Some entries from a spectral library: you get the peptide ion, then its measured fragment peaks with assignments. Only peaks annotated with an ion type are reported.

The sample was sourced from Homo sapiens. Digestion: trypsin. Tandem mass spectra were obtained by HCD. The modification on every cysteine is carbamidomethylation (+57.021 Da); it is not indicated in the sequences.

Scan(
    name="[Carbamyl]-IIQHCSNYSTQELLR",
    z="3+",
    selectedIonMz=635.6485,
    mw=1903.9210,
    masses=np.array([270.180,288.202,401.286,530.244,530.334,641.361,658.387,695.325,754.352,759.435,782.355,846.467,874.925,878.387,879.372,896.402,1009.532,1059.463]),
    heights=np.array([11,22,28,19,51,18,66,11,14,100,11,100,11,12,9,75,21,18]),
    label=["b2","y2","y3","b8^2","y4","y5-17","y5","b5","y12^2","y6","b6","y7","y14^2","b7-18","b7-17","b7","y8","b8"]
)
Assignment confidence: almost certain